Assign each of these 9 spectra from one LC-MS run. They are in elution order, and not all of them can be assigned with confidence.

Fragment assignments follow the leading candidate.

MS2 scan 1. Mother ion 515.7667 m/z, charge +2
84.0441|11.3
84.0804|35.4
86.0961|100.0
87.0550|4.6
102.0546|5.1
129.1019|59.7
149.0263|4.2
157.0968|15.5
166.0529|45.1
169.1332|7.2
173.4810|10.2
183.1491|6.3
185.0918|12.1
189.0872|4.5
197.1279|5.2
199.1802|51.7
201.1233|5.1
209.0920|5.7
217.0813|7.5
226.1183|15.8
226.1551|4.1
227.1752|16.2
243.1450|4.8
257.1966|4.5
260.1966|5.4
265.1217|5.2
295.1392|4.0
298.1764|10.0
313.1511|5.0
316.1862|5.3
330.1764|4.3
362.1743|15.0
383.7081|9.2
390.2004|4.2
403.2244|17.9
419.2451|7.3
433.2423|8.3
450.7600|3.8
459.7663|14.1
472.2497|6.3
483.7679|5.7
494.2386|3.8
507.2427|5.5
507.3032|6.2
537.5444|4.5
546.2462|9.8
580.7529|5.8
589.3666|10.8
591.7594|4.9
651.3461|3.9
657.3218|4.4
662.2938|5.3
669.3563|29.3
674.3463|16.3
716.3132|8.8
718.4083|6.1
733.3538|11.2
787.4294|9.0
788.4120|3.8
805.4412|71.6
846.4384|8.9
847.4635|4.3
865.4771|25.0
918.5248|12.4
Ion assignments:
166.05,y1 +M(ox)
265.12,y2 +V
362.17,y3 +P
733.35,y6 +KDQ
846.44,y7 +I
472.25,y8(2+) +P
185.09,b2 +SP
298.18,b3 +I
669.36,b6 +KDQ
383.71,b7(2+) +P
865.48,b8 +V
433.24,b8(2+)
102.05,y1-CH4SO
201.12,y2-CH4SO
651.35,b6-H2O
847.46,b8-H2O
157.10,a2
483.77,p-CH4SO(2+)
84.04,immonium Q-NH3
84.08,immonium K-NH3
86.10,immonium L/I
Hits:
* SPIKDQPVM(ox): 95%
Precursor mass error: +2.3 ppm
Stretches of unproven order: K4-Q6

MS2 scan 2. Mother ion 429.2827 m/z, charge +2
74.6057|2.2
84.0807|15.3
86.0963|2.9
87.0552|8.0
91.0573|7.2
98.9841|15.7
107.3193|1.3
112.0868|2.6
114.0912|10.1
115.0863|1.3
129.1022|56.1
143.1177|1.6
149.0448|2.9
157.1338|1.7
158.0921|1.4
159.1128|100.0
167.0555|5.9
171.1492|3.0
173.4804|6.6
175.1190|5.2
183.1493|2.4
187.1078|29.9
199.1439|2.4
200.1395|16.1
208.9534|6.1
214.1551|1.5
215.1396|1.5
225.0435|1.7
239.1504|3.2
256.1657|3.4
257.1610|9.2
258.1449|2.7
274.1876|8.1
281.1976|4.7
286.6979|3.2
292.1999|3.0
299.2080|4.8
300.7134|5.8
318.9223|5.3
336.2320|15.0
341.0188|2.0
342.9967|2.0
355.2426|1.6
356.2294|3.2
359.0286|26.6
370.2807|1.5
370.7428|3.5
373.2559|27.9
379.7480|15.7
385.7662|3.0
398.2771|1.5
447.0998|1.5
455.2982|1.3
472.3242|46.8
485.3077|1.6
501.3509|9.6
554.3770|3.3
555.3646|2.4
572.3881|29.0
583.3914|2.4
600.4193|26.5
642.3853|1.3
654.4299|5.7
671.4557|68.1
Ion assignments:
274.19,y2 +RV
373.26,y3 +V
472.32,y4 +V
600.42,y5 +K
300.71,y5(2+)
671.46,y6 +A
336.23,y6(2+)
385.77,y7(2+) +V
187.11,b2 +SV
258.14,b3 +A
485.31,b5 +KV
370.74,b7(2+) +VR
257.16,y2-NH3
355.24,y3-H2O
356.23,y3-NH3
455.30,y4-NH3
583.39,y5-NH3
292.20,y5-NH3(2+)
654.43,y6-NH3
159.11,a2
171.15,VV-CO internal
199.14,VV internal
200.14,AK internal
299.21,VAK internal
398.28,VAKV internal
84.08,immonium K-NH3
112.09,immonium R-NH3
Hits:
* SVAKVVRV: 98%
Precursor mass error: +1.6 ppm
Stretches of unproven order: none

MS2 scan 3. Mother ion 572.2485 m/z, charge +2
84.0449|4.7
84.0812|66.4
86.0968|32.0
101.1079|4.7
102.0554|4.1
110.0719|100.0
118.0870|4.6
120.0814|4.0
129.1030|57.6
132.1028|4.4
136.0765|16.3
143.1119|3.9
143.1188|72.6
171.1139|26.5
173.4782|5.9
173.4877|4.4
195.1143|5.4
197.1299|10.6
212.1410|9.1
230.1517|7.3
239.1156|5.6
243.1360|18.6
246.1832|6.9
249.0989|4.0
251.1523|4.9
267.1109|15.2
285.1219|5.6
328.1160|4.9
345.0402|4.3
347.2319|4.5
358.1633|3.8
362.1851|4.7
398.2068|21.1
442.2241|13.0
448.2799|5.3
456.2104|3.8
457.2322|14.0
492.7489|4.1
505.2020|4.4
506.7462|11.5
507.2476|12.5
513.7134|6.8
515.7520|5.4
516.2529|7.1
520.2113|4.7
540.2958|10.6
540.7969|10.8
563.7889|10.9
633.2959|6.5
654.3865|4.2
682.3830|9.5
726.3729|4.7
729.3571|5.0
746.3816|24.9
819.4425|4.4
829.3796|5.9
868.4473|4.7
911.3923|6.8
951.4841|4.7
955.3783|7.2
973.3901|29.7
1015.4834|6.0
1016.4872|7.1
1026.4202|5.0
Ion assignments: nothing assigned
Hits: unknown

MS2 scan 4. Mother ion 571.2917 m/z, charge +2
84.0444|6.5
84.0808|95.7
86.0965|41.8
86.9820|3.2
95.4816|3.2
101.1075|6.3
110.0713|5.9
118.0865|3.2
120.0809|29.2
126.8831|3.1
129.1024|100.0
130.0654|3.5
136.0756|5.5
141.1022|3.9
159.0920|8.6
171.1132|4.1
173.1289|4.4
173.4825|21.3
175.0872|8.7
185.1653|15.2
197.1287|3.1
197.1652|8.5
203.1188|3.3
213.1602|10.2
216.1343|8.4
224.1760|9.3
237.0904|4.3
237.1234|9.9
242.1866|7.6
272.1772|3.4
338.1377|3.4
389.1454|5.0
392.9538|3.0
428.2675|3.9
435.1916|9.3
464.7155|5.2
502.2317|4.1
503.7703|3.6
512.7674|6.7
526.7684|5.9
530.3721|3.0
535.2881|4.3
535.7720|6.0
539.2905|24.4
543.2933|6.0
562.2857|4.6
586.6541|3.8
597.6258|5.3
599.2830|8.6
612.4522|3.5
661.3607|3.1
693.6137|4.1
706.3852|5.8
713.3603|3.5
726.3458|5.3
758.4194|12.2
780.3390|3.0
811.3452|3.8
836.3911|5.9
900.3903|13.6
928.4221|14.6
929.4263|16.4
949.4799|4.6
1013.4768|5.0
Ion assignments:
237.12,y2 +FA
599.28,y5 +SKM(ox)
900.39,y7 +WD
1013.48,y8 +L
242.19,b2 +KL
428.27,b3 +W
543.29,b4 +D
758.42,b6 +SK
526.77,b8(2+) +M(ox)F
535.29,y5-CH4SO
836.39,y7-CH4SO
949.48,y8-CH4SO
224.18,b2-H2O
101.11,a1
539.29,p-CH4SO(2+)
562.29,p-H2O(2+)
389.15,WDS internal
502.23,LWDS internal
84.08,immonium K-NH3
86.10,immonium L/I
120.08,immonium F
159.09,immonium W
Hits:
* KLWDSKM(ox)FA: 98%
Precursor mass error: +4.4 ppm
Stretches of unproven order: S5-K6

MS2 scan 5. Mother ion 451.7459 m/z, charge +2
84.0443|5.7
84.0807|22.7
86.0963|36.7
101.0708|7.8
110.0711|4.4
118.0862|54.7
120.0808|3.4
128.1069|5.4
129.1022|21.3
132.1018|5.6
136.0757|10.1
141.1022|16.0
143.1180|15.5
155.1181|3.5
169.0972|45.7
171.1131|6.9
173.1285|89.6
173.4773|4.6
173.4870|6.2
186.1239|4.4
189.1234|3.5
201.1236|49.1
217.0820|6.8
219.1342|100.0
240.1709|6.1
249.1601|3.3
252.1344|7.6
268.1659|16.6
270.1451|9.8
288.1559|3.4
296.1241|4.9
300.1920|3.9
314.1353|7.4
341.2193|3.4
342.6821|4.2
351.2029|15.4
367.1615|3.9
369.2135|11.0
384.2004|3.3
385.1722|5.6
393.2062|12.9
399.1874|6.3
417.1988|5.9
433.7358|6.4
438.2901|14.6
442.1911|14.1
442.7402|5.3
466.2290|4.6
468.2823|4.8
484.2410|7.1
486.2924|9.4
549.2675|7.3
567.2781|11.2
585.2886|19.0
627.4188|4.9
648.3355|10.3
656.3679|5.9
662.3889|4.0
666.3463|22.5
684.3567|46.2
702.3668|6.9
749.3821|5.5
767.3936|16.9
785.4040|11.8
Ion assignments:
118.09,y1 +V
219.13,y2 +T
486.29,y5 +PAV
702.37,y7 +SE
201.12,b2 +TV
288.16,b3 +S
417.20,b4 +E
585.29,b6 +PA
684.36,b7 +V
785.40,b8 +T
300.19,y3-H2O
468.28,y5-H2O
270.15,b3-H2O
399.19,b4-H2O
567.28,b6-H2O
666.35,b7-H2O
767.39,b8-H2O
173.13,a2
442.74,p-H2O(2+)
141.10,PA-CO internal
143.12,AV-CO internal
169.10,PA internal
171.11,AV internal
217.08,SE internal
268.17,PAV internal
296.12,SEP-H2O internal
314.14,SEP internal
369.21,PAVT internal
385.17,SEPA internal
84.04,immonium E-H2O
Hits:
* TVSEPAVTV: 95%
Precursor mass error: +1.8 ppm
Stretches of unproven order: T1-V2, P5-A6

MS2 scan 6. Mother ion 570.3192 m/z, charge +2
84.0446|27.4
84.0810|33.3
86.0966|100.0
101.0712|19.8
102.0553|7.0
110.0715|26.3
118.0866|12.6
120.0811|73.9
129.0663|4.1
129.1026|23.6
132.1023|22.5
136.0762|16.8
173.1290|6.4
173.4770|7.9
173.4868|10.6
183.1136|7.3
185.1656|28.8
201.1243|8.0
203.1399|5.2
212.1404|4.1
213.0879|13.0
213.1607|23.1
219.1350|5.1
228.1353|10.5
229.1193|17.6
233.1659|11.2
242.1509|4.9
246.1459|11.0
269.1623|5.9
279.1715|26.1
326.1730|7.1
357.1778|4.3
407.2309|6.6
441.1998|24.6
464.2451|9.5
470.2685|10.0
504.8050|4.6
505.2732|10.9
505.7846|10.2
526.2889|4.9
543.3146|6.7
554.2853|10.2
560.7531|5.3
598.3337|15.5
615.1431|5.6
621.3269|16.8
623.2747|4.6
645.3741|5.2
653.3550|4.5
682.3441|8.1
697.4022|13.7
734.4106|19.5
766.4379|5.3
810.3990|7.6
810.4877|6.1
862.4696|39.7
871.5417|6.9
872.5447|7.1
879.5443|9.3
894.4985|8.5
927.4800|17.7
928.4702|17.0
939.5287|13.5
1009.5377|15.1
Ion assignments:
118.09,y1 +V
246.15,y2 +Q
927.48,y8
213.16,b2 +IV
653.36,b6
766.44,b7 +L
894.50,b8 +Q
228.14,y2-H2O
229.12,y2-NH3
357.18,y3-NH3
407.23,b4-H2O
185.17,a2
326.17,PDL internal
441.20,PDLD internal
554.29,PDLDL internal
682.34,PDLDLQ internal
84.04,immonium Q-NH3
86.10,immonium L/I
101.07,immonium Q
Hits:
* IVPDLDLQQV: 95%
Precursor mass error: +0.4 ppm
Stretches of unproven order: I1-V2, P3-D6

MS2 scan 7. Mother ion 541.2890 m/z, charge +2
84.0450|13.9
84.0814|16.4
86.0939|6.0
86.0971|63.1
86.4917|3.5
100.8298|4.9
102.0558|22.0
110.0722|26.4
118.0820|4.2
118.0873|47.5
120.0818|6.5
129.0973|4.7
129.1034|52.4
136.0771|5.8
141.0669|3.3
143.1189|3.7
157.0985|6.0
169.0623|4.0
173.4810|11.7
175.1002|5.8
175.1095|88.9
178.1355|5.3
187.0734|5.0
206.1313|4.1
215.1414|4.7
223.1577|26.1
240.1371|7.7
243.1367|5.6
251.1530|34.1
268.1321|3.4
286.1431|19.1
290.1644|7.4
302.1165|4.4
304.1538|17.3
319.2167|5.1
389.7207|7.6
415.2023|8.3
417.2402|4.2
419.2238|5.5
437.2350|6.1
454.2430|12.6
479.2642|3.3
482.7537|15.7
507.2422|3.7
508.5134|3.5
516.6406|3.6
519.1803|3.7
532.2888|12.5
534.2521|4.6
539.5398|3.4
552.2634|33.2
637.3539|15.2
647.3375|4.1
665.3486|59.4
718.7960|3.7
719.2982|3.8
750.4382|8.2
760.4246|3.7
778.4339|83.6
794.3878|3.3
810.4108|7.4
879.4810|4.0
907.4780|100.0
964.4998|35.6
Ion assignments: nothing assigned
Hits: unknown

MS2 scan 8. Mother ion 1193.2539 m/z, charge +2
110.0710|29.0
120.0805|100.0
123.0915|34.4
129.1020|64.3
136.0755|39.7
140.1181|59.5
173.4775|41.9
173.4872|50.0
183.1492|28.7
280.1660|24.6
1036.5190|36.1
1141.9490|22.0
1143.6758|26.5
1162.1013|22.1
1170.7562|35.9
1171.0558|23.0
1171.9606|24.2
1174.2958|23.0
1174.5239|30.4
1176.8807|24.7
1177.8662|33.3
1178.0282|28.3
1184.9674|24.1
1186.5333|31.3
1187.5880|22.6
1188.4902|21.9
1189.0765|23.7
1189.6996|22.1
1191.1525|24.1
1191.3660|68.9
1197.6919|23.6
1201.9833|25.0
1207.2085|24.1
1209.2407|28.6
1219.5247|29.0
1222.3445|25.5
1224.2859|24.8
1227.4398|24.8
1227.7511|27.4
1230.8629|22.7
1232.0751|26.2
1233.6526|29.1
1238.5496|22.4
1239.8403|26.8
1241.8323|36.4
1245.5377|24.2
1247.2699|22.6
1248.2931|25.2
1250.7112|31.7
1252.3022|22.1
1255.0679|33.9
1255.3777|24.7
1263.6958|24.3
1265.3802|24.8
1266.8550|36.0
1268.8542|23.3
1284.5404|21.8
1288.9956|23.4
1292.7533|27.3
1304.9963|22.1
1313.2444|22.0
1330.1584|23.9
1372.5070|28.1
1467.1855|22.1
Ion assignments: nothing assigned
Hits: no reliable match

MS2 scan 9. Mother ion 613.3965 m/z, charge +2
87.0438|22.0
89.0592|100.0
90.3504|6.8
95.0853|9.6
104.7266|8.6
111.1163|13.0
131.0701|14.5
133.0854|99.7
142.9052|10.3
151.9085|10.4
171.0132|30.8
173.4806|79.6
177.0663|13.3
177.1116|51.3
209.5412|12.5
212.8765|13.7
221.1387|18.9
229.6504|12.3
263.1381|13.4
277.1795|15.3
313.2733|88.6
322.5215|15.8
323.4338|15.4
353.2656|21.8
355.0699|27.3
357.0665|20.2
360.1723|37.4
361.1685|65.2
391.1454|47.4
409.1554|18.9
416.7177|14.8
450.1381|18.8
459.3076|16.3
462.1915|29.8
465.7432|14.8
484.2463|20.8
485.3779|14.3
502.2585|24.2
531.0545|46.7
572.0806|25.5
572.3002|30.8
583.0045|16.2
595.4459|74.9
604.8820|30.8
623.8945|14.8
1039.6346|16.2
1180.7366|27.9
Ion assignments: nothing assigned
Hits: none found

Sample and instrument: Sample species: Homo sapiens. Prep note: protease digestion skipped. These are HCD spectra acquired on Orbitrap Fusion.